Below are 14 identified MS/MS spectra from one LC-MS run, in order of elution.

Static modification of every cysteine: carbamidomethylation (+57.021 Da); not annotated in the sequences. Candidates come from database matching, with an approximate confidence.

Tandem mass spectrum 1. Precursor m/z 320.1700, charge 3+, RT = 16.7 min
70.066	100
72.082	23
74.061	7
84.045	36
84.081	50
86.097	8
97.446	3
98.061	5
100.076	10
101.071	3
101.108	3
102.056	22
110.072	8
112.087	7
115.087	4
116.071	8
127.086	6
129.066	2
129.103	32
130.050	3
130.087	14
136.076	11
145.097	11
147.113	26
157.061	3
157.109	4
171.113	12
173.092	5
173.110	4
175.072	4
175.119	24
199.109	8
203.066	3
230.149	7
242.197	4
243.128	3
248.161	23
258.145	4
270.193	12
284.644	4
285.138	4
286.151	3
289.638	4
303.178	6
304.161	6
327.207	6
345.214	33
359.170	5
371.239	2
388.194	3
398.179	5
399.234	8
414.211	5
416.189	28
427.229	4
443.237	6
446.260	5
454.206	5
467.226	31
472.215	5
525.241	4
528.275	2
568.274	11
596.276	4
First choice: SDRGPTPTK
Probability correct: 0.99
Chemical formula: C39H67N13O15
Calculated mass: 957.4880 Da
Bonds covered: 7 of 8
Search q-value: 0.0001
From protein: Signal-induced proliferation-associated 1-like protein 1 (Sipa1l1, Q8C0T5)
Interpreted peaks: 70.066 is imm. P, 74.061 is y1^2, 84.081 is imm. K-NH3, 101.108 is imm. K, 112.087 is imm. R-NH3, 116.071 is y2-NH3^2, 129.103 is y1-H2O, 130.087 is y1-NH3, 147.113 is y1, 173.110 is y3^2, 175.072 is a2, 203.066 is b2, 230.149 is y2-H2O, 248.161 is y2, 327.207 is y3-H2O, 345.214 is y3, 359.170 is b3, 388.194 is a4, 398.179 is b4-H2O, 416.189 is b4, 427.229 is y8-H2O^2, 446.260 is y4, 596.276 is b6-H2O

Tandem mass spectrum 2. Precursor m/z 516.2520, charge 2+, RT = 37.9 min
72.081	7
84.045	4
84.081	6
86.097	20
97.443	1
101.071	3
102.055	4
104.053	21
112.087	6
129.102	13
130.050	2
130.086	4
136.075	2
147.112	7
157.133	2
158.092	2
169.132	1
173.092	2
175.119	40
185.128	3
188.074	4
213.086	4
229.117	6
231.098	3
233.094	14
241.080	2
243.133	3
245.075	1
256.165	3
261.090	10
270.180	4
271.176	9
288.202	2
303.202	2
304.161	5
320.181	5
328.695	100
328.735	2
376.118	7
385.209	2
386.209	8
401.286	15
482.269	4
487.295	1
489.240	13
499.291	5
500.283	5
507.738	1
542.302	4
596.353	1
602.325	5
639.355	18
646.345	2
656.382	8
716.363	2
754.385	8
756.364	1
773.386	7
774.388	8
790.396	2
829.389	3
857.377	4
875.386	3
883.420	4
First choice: MEDPVRER
Probability correct: 0.85
Chemical formula: C41H70N14O15S
Calculated mass: 1030.4866 Da
Bonds covered: 4 of 7
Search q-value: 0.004
From protein: Ankyrin-2 (Ank2, Q8C8R3)
Interpreted peaks: 72.081 is imm. V, 84.045 is imm. E-H2O, 102.055 is imm. E, 104.053 is imm. M, 112.087 is imm. R-NH3, 158.092 is y1-NH3, 175.119 is y1, 213.086 is int(DP), 233.094 is a2, 245.075 is int(ED), 261.090 is b2, 304.161 is y2, 320.181 is y5-NH3^2, 328.695 is y5^2, 376.118 is b3, 386.209 is y6^2, 482.269 is int(PVRE), 507.738 is parent-NH3^2, 542.302 is y4-NH3, 639.355 is y5-NH3, 656.382 is y5, 754.385 is y6-NH3, 829.389 is a7, 857.377 is b7, 883.420 is y7-NH3

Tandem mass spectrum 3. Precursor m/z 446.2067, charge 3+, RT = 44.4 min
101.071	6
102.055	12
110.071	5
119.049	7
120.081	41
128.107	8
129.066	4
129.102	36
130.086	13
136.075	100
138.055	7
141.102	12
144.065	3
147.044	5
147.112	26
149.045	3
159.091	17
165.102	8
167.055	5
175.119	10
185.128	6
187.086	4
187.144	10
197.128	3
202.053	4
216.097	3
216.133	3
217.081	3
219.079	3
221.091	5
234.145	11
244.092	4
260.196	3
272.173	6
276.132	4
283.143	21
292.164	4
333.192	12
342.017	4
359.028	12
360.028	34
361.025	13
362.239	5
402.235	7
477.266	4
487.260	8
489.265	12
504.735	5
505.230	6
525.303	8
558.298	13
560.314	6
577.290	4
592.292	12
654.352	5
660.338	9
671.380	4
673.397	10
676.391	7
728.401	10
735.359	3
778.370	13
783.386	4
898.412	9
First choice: YFQDEEYKSK
Probability correct: 0.99
Chemical formula: C61H85N13O21
Calculated mass: 1335.5983 Da
Bonds covered: 6 of 9
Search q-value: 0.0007
From protein: Synaptic vesicle glycoprotein 2B (Sv2b, Q8BG39)
Interpreted peaks: 101.071 is imm. Q, 102.055 is imm. E, 120.081 is imm. F, 129.102 is y1-H2O, 130.086 is y1-NH3, 136.075 is imm. Y, 147.112 is y1, 216.133 is y2-H2O, 234.145 is y2, 283.143 is a2, 362.239 is y3, 504.735 is y8-H2O^2, 505.230 is y8-NH3^2, 525.303 is y4, 783.386 is y6, 898.412 is y7

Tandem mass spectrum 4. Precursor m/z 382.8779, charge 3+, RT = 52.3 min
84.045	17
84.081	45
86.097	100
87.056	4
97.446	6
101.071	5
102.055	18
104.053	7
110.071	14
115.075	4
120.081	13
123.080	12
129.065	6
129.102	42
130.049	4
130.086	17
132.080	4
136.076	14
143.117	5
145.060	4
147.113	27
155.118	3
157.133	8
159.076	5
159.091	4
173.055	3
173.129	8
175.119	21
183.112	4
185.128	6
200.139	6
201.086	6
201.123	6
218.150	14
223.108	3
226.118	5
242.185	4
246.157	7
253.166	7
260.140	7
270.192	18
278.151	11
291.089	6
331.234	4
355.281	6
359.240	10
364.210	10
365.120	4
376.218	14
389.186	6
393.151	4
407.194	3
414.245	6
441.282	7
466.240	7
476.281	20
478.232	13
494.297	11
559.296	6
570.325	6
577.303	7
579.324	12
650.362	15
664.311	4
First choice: KLQAEVAEMK
Probability correct: 0.99
Chemical formula: C49H87N13O16S
Calculated mass: 1145.6114 Da
Bonds covered: 7 of 9
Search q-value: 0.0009
From protein: Kinesin-like protein KIF21B (Kif21b, Q9QXL1)
Interpreted peaks: 84.045 is imm. E-H2O, 84.081 is imm. K-NH3, 86.097 is imm. L/I, 101.071 is imm. Q, 102.055 is imm. E, 104.053 is imm. M, 129.102 is y1-H2O, 130.086 is y1-NH3, 147.113 is y1, 242.185 is b2, 260.140 is y2-H2O, 278.151 is y2, 389.186 is y3-H2O, 407.194 is y3, 441.282 is b4, 478.232 is y4, 559.296 is y5-H2O, 570.325 is b5, 577.303 is y5

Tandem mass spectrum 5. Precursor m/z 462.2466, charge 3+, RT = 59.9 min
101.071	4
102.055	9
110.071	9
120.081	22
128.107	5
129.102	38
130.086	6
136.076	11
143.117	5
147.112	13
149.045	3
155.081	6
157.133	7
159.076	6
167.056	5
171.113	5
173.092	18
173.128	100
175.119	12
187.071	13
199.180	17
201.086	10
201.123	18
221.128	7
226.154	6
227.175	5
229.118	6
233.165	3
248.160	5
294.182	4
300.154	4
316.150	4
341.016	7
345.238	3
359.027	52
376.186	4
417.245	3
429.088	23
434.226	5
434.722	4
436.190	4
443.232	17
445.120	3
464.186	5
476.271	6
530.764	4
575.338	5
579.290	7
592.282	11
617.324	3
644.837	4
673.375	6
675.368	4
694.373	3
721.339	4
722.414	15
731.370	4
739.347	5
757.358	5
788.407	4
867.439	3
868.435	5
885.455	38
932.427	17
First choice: SLDAIPDNHKFK
Probability correct: 0.99
Chemical formula: C62H97N17O19
Calculated mass: 1383.7147 Da
Bonds covered: 7 of 11
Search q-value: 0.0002
From protein: F-actin-capping protein subunit beta (Capzb, P47757)
Interpreted peaks: 110.071 is imm. H, 120.081 is imm. F, 129.102 is y1-H2O, 130.086 is y1-NH3, 147.112 is y1, 173.128 is a2, 201.123 is b2, 294.182 is y2, 300.154 is int(LDA), 316.150 is b3, 434.226 is y7-H2O^2, 434.722 is y7-NH3^2, 443.232 is y7^2, 464.186 is int(PDNH), 592.282 is int(PDNHK), 673.375 is y5, 739.347 is int(PDNHKF), 788.407 is y6, 867.439 is y7-H2O, 868.435 is y7-NH3, 885.455 is y7

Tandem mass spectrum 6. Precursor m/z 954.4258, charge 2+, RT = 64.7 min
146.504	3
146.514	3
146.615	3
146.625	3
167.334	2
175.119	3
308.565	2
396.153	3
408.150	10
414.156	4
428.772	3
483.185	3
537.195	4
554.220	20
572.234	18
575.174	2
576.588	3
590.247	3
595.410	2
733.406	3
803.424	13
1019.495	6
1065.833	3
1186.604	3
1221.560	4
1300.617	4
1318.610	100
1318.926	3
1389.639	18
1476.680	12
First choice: GSGTESAPSDTDASLEVER
Probability correct: 0.90
Chemical formula: C75H122N22O36
Calculated mass: 1906.8392 Da
Bonds covered: 7 of 18
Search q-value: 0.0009
From protein: Tectonin beta-propeller repeat-containing protein 1 (Tecpr1, Q80VP0)
Interpreted peaks: 175.119 is y1, 414.156 is b5-H2O, 572.234 is b7-H2O, 590.247 is b7, 803.424 is y7, 1019.495 is y9, 1221.560 is y11, 1318.610 is y12, 1389.639 is y13, 1476.680 is y14

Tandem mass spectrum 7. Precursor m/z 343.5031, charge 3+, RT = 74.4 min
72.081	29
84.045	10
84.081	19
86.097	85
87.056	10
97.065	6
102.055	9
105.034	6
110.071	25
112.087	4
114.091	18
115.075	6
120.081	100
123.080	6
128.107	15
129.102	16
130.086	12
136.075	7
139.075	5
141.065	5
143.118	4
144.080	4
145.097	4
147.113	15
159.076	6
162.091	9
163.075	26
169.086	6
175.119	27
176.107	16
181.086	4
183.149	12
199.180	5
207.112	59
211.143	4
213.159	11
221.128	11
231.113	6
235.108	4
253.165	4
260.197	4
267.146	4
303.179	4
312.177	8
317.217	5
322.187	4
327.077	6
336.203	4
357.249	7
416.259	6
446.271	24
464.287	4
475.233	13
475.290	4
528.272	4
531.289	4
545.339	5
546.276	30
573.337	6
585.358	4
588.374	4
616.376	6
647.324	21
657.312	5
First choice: SFFTAYHR
Probability correct: 0.99
Chemical formula: C49H65N13O12
Calculated mass: 1027.4876 Da
Bonds covered: 5 of 7
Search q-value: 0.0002
From protein: Fructosamine-3-kinase (Fn3k, Q9ER35)
Interpreted peaks: 110.071 is imm. H, 112.087 is imm. R-NH3, 120.081 is imm. F, 136.075 is imm. Y, 175.119 is y1, 207.112 is a2, 235.108 is b2, 312.177 is y2, 546.276 is y4, 647.324 is y5

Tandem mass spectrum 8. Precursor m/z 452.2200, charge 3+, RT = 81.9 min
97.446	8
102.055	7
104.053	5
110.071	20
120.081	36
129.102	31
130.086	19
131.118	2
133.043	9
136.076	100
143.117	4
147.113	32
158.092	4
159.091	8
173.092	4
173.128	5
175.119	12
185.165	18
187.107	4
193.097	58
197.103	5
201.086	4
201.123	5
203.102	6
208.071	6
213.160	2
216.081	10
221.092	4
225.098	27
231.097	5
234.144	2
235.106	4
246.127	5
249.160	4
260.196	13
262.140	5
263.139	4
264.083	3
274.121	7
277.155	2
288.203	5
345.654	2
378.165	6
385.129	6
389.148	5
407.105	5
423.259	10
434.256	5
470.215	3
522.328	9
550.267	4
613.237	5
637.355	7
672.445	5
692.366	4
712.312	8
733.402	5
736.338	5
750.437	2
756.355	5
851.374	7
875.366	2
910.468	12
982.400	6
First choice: GYSHCIDVYIK
Probability correct: 0.99
Chemical formula: C61H91N15O18S
Calculated mass: 1353.6387 Da
Bonds covered: 8 of 10
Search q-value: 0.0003
From protein: Exocyst complex component 5 (Exoc5, Q3TPX4)
Interpreted peaks: 110.071 is imm. H, 129.102 is y1-H2O, 130.086 is y1-NH3, 133.043 is imm. C(cam), 136.076 is imm. Y, 147.113 is y1, 193.097 is a2, 197.103 is int(SH-CO), 221.092 is b2, 225.098 is int(SH), 246.127 is int(CI-CO), 249.160 is int(YI-CO), 260.196 is y2, 263.139 is int(VY), 274.121 is int(CI), 277.155 is int(YI), 378.165 is int(DVY), 385.129 is int(SHC), 389.148 is int(CID), 423.259 is y3, 522.328 is y4, 637.355 is y5, 750.437 is y6, 910.468 is y7

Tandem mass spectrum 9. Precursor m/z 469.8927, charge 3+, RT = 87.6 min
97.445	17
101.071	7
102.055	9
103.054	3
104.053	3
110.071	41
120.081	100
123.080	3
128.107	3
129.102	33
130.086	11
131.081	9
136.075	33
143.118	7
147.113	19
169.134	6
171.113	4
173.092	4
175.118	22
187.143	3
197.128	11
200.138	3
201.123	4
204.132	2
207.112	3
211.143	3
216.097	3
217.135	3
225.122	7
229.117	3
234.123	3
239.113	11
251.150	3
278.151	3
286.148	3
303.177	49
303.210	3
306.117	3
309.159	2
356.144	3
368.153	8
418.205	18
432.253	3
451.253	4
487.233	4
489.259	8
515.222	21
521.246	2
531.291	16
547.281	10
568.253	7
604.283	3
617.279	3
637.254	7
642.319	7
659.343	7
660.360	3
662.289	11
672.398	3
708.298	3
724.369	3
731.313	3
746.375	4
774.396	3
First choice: HTEFFSQLDQR
Probability correct: 0.99
Chemical formula: C62H90N18O20
Calculated mass: 1406.6579 Da
Bonds covered: 9 of 10
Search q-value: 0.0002
From protein: Nesprin-1 (Syne1, Q6ZWR6)
Interpreted peaks: 101.071 is imm. Q, 102.055 is imm. E, 110.071 is imm. H, 120.081 is imm. F, 175.118 is y1, 201.123 is int(LD-CO), 216.097 is int(SQ), 229.117 is int(LD), 239.113 is b2, 286.148 is y2-NH3, 303.177 is y2, 368.153 is b3, 418.205 is y3, 515.222 is b4, 531.291 is y4, 617.279 is b10^2, 642.319 is y5-NH3, 659.343 is y5, 662.289 is b5, 731.313 is b6-H2O, 746.375 is y6

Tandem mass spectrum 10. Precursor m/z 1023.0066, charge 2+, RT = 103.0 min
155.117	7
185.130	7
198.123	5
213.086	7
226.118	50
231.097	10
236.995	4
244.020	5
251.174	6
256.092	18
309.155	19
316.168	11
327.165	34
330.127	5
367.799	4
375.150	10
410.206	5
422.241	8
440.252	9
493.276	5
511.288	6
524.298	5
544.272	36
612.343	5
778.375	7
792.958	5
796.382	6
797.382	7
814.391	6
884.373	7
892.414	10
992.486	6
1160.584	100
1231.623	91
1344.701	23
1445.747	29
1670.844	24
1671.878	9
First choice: GSETPQTIAPSTYTSTYLK
Probability correct: 0.90
Chemical formula: C90H141N21O33
Calculated mass: 2044.0001 Da
Bonds covered: 6 of 18
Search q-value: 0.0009
From protein: Protein phosphatase 1 regulatory subunit 12B (Ppp1r12b, Q8BG95)
Interpreted peaks: 185.130 is int(IA), 198.123 is int(PQ-CO), 213.086 is int(ET-H2O), 226.118 is int(PQ), 231.097 is int(ET), 256.092 is b3-H2O, 309.155 is int(TPQ-H2O), 327.165 is int(TPQ), 375.150 is b4, 440.252 is int(PQTI), 511.288 is int(PQTIA), 524.298 is y4, 796.382 is b8-H2O, 814.391 is b8, 1160.584 is y10, 1231.623 is y11, 1344.701 is y12, 1445.747 is y13, 1670.844 is y15

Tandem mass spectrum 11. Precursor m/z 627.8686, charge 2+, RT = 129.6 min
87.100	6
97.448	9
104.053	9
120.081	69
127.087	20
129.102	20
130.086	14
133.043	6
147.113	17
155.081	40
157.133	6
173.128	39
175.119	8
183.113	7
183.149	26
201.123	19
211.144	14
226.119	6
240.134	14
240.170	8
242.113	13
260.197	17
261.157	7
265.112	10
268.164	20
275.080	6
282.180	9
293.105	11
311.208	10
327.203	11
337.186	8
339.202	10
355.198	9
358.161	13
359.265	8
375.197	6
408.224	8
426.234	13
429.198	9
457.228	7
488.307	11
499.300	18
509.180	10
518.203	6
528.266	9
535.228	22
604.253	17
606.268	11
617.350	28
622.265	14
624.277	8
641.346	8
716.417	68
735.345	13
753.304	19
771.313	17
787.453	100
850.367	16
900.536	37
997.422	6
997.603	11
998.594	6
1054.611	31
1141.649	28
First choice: LSGPLAVEEVLK
Probability correct: 0.99
Chemical formula: C57H99N13O18
Calculated mass: 1253.7231 Da
Bonds covered: 11 of 11
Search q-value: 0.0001
From protein: [F-actin]-monooxygenase MICAL3 (Mical3, Q8CJ19)
Interpreted peaks: 127.087 is int(GP-CO), 129.102 is y1-H2O, 130.086 is y1-NH3, 147.113 is y1, 155.081 is int(GP), 173.128 is a2, 183.113 is b2-H2O, 183.149 is int(PL-CO), 201.123 is b2, 211.144 is int(PL), 240.134 is b3-H2O, 242.113 is int(SGP), 260.197 is y2, 268.164 is int(GPL), 282.180 is int(PLA), 327.203 is a4, 337.186 is b4-H2O, 339.202 is int(GPLA), 355.198 is b4, 358.161 is int(VEE), 359.265 is y3, 429.198 is int(AVEE), 457.228 is int(VEEV), 488.307 is y4, 499.300 is y9^2, 617.350 is y5, 716.417 is y6, 787.453 is y7, 900.536 is y8, 1054.611 is y10, 1141.649 is y11

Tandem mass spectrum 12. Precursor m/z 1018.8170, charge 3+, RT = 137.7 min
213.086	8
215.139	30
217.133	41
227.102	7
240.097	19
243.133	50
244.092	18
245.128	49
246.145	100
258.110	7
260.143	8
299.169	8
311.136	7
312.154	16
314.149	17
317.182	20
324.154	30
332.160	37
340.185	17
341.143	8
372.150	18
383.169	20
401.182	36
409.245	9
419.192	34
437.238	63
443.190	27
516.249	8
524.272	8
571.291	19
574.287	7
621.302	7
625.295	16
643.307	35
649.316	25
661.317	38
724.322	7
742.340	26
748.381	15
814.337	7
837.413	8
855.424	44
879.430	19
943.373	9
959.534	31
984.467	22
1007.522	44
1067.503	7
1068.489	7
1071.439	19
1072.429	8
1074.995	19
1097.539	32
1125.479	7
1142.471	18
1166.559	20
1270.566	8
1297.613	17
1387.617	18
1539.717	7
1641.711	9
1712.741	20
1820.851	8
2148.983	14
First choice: IEPFSSPPELPDVMKPQDSGGSANEQAVQ
Probability correct: 0.90
Chemical formula: C131H204N34O48S
Calculated mass: 3053.4288 Da
Bonds covered: 9 of 28
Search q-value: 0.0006
From protein: Elongin-B (Elob, P62869)
Interpreted peaks: 215.139 is a2, 243.133 is b2, 246.145 is y2, 299.169 is y3-H2O, 312.154 is int(PDV), 314.149 is int(PFS-H2O), 317.182 is y3, 324.154 is int(PPE), 332.160 is int(PFS), 340.185 is b3, 341.143 is int(PQD), 372.150 is int(NEQ), 419.192 is int(PFSS), 437.238 is int(PPEL), 443.190 is int(ANEQ), 516.249 is int(PFSSP), 571.291 is int(PDVMK), 574.287 is b5, 643.307 is b6-H2O, 649.316 is int(PPELPD), 661.317 is b6, 742.340 is y7-NH3, 837.413 is b8-H2O, 855.424 is b8, 984.467 is b9, 1067.503 is b20-H2O^2, 1387.617 is y14

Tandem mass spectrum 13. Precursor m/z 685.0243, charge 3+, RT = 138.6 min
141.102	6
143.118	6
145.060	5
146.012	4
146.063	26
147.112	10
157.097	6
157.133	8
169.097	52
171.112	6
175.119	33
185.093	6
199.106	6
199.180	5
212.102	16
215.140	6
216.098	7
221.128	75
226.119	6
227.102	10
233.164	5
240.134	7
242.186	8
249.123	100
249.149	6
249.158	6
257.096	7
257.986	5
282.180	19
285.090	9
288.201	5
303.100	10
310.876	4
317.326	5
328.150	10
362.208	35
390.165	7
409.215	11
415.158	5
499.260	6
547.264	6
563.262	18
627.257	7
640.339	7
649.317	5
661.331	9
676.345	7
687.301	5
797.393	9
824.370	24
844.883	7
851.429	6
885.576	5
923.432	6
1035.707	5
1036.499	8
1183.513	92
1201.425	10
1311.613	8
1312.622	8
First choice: TFIVPAIKPFDHYDFSR
Probability correct: 0.99
Chemical formula: C99H141N23O25
Calculated mass: 2052.0469 Da
Bonds covered: 8 of 16
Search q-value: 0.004
From protein: Calmodulin-regulated spectrin-associated protein 2 (Camsap2, Q8C1B1)
Interpreted peaks: 141.102 is int(PA-CO), 169.097 is int(PA), 175.119 is y1, 221.128 is a2, 242.186 is int(IK), 249.123 is b2, 282.180 is int(PAI), 362.208 is b3, 409.215 is y3, 687.301 is y5, 824.370 is y6, 1183.513 is y9, 1311.613 is y10, 1312.622 is y10 M+1

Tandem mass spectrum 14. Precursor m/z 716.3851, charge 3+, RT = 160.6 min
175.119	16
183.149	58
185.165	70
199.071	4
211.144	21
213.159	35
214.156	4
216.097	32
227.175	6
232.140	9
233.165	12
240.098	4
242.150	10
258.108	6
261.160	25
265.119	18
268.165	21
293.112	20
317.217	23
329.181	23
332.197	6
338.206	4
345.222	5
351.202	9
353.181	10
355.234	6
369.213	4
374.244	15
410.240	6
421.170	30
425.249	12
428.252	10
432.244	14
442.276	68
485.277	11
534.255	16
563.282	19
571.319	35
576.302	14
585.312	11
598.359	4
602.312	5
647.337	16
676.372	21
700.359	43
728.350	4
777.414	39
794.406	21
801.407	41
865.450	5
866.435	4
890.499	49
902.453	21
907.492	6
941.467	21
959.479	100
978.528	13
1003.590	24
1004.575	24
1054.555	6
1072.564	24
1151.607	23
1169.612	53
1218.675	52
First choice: YEQLLFLAPLGTTEEPLGR
Probability correct: 0.99
Chemical formula: C99H155N23O30
Calculated mass: 2146.1310 Da
Bonds covered: 17 of 18
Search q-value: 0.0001
From protein: Arf-GAP with GTPase, ANK repeat and PH domain-containing protein 2 (Agap2, Q3UHD9)
Interpreted peaks: 175.119 is y1, 183.149 is int(PL-CO), 211.144 is int(PL), 214.156 is int(QL-CO), 227.175 is int(LL), 232.140 is y2, 233.165 is int(LF-CO), 240.098 is int(EQ-H2O), 242.150 is int(QL), 258.108 is int(EQ), 261.160 is int(LF), 265.119 is a2, 268.165 is int(PLG), 293.112 is b2, 332.197 is int(FLA), 345.222 is y3, 355.234 is int(QLL), 369.213 is int(PLGT), 374.244 is int(LLF), 421.170 is b3, 425.249 is y4-NH3, 442.276 is y4, 534.255 is b4, 571.319 is y5, 576.302 is y11-H2O^2, 585.312 is y11^2, 647.337 is b5, 700.359 is y6, 794.406 is b6, 801.407 is y7, 902.453 is y8, 907.492 is b7, 941.467 is y9-H2O, 959.479 is y9, 978.528 is b8, 1054.555 is y10-H2O, 1072.564 is y10, 1151.607 is y11-H2O, 1169.612 is y11

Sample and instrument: Source organism: Mus musculus. The sample: material: whole brain lysate immunoprecipitate; treatment: anti-Gαo IP, GTPγS; dose: 100 µM nucleotide; extract: gel plug in-gel tryptic digest. The enzyme used for digestion was trypsin. The peptide ions were fragmented by HCD; the mass spectrometer was Q Exactive Plus.